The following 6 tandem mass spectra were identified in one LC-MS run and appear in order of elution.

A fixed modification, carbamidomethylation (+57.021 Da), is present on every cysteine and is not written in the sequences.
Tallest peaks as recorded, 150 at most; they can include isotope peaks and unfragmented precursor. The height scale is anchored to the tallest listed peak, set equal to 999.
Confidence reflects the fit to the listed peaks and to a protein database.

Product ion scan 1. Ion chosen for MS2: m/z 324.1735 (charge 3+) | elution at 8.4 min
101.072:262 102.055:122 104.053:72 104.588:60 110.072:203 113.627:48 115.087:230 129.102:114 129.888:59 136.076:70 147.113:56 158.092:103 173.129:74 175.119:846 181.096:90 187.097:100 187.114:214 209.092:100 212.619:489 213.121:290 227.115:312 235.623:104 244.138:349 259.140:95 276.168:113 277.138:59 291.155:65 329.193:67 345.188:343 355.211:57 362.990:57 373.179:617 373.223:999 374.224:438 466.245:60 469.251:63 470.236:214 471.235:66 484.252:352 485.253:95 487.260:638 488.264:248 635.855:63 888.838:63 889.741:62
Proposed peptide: SREPQPTR (near certain, 99%)
Elemental formula: C39H67N15O14
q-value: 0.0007
Order taken from the database: S1-R2
Ion assignments: 101.072 [imm. Q] | 102.055 [imm. E] | 158.092 [y1-NH3] | 175.119 [y1] | 187.097 [b3^2+] | 187.114 [y3^2+] | 227.115 [b2-NH3] | 235.623 [b4^2+] | 244.138 [b2] | 259.140 [y2-NH3] | 276.168 [y2] | 291.155 [y5-NH3^2+] | 345.188 [a3] | 355.211 [y3-H2O] | 373.179 [b3] | 373.223 [y3] | 374.224 [y3 13C] | 470.236 [b4] | 471.235 [b4 13C] | 484.252 [y4-NH3] | 485.253 [y4-NH3 13C]

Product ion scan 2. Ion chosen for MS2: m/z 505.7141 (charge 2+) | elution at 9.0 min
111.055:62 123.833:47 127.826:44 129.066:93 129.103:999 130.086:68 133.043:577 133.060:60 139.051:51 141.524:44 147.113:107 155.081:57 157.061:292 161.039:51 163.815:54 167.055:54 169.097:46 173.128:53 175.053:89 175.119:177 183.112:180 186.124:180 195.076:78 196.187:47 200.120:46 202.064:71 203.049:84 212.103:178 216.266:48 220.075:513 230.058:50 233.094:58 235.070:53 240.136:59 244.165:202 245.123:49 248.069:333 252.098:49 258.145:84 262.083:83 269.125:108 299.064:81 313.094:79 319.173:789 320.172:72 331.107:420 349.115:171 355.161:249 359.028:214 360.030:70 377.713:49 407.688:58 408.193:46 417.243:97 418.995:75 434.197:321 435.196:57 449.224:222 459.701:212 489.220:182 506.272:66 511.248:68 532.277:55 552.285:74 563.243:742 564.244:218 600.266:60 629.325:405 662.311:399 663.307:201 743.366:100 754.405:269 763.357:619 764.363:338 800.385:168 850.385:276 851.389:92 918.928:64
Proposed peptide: CSTVEDGSR (near certain, 99%)
Elemental formula: C37H63N13O18S
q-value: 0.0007
Order taken from the database: G7-S8
Ion assignments: 133.043 [a1] | 175.119 [y1] | 220.075 [a2] | 230.058 [b2-H2O] | 245.123 [y2-NH3] | 248.069 [b2] | 319.173 [y3] | 331.107 [b3-H2O] | 349.115 [b3] | 434.197 [y4] | 563.243 [y5] | 564.244 [y5 13C] | 662.311 [y6] | 763.357 [y7] | 764.363 [y7 13C] | 850.385 [y8] | 851.389 [y8 13C]

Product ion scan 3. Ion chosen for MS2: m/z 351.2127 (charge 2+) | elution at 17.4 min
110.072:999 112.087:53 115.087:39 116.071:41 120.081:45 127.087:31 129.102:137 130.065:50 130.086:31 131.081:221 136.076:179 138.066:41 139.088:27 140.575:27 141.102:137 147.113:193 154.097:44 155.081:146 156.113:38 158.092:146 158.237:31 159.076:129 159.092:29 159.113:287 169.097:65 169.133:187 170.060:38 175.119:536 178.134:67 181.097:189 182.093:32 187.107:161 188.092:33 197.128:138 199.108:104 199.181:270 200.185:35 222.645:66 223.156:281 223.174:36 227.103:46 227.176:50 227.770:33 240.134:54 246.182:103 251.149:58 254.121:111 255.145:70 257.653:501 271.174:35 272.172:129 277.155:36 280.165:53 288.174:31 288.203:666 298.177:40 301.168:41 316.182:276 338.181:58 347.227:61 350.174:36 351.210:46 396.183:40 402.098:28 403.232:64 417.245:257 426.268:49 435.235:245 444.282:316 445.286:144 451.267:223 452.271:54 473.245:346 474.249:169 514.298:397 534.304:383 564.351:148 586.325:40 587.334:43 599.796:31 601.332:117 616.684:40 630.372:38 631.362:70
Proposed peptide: ASVPTVK (very likely, 90%)
Elemental formula: C31H56N8O10
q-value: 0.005
Protein match: Phosphoglycerate kinase (Os02g0169300, B9EZR6)
Position in protein: 44-50
Protein's organism: Oryza sativa
Order taken from the database: A1-S2
Ion assignments: 129.102 [y1-H2O] | 130.086 [y1-NH3] | 131.081 [a2] | 147.113 [y1] | 159.076 [b2] | 222.645 [y4^2+] | 240.134 [b3-H2O] | 246.182 [y2] | 347.227 [y3] | 426.268 [y4-H2O] | 444.282 [y4] | 445.286 [y4 13C]

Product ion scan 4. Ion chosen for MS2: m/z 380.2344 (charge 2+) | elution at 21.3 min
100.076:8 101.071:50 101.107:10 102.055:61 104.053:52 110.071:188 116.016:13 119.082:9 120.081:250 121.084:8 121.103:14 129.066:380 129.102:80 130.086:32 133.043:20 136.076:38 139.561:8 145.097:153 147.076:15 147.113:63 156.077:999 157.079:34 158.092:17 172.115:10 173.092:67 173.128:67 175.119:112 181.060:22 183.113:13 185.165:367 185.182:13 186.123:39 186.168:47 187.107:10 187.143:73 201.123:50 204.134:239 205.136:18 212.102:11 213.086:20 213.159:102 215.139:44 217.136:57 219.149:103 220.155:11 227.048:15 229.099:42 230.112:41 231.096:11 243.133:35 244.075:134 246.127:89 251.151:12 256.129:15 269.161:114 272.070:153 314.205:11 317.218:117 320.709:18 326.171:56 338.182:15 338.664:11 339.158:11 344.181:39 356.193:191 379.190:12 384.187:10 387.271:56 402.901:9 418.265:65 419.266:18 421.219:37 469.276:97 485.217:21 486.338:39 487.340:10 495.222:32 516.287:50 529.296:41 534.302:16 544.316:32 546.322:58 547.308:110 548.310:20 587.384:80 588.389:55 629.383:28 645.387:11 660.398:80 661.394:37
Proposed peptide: VLETIGK (near certain, 99%)
Elemental formula: C34H62N8O11
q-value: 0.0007
Protein match: 26S proteasome non-ATPase regulatory subunit 4 homolog (RPN10, O82143)
Position in protein: 124-130
Protein's organism: Oryza sativa
Order taken from the database: none
Ion assignments: 101.107 [imm. K] | 102.055 [imm. E] | 129.102 [y1-H2O] | 130.086 [y1-NH3] | 147.113 [y1] | 185.165 [a2] | 186.123 [y2-H2O] | 186.168 [a2 13C] | 187.107 [y2-NH3] | 201.123 [y4-NH3^2+] | 204.134 [y2] | 205.136 [y2 13C] | 213.159 [b2] | 314.205 [a3] | 317.218 [y3] | 326.171 [int LET-H2O] | 344.181 [int LET] | 418.265 [y4] | 419.266 [y4 13C] | 529.296 [y5-H2O] | 547.308 [y5] | 548.310 [y5 13C] | 660.398 [y6]

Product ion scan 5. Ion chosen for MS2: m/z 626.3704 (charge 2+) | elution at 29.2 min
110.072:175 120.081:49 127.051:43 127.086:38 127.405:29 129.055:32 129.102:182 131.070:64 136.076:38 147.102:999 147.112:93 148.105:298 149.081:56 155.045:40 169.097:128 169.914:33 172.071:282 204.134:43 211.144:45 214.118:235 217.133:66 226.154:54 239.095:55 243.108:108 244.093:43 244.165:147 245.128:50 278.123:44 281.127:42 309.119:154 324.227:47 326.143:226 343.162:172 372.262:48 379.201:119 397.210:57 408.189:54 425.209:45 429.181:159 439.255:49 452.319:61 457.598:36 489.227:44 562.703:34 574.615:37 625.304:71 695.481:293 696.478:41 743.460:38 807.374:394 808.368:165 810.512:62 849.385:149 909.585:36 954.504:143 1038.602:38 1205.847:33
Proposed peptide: VNEVDPLLKPK (near certain, 99%)
Elemental formula: C57H98N14O17
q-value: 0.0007
Order taken from the database: V1-N2, P6-L8
Ion assignments: 129.102 [y1-H2O] | 147.112 [y1] | 214.118 [b2] | 226.154 [y2-H2O] | 244.165 [y2] | 324.227 [int PLL] | 343.162 [b3] | 372.262 [y3] | 425.209 [b4-NH3] | 439.255 [int DPLL] | 695.481 [y6] | 696.478 [y6 13C] | 810.512 [y7] | 909.585 [y8]

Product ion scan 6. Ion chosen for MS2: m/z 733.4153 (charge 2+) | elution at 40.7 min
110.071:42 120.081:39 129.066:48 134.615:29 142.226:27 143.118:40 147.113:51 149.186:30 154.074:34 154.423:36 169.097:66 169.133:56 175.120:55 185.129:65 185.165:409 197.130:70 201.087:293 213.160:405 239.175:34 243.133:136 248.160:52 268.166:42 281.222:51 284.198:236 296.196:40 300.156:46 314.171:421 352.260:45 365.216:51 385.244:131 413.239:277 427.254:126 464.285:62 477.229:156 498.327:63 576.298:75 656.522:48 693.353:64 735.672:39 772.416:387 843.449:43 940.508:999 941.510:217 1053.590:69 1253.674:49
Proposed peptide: VLAELPAPVVNDTK (near certain, 99%)
Elemental formula: C66H112N16O21
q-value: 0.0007
Protein match: SUMO-activating enzyme subunit (OsJ_24922, B9FY56)
Position in protein: 499-512
Protein's organism: Oryza sativa
Order taken from the database: V1-L2, P8-V9, N11-D12
Ion assignments: 147.113 [y1] | 169.097 [int PA] | 169.133 [int PV-CO] | 185.129 [int LA] | 185.165 [a2] | 197.130 [int PV] | 201.087 [int AE] | 213.160 [b2] | 243.133 [int EL] | 248.160 [y2] | 268.166 [int APV] | 284.198 [b3] | 296.196 [int PVV] | 314.171 [int LAE] | 365.216 [int PAPV] | 385.244 [a4] | 413.239 [b4] | 427.254 [int LAEL] | 464.285 [int PAPVV] | 477.229 [y4] | 576.298 [y5] | 772.416 [y7] | 843.449 [y8] | 940.508 [y9] | 941.510 [y9 13C] | 1053.590 [y10] | 1253.674 [y12]

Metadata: The sample was sourced from Oryza sativa. Sample conditions: material: etiolated seedlings; treatment: ethylene; dose: 10 μL/L; time: 8 h ethylene, 2-day-old seedlings; extract: GFP-Trap immunoprecipitation. Proteolytic enzyme: trypsin. Measurements were performed with Q Exactive as the instrument.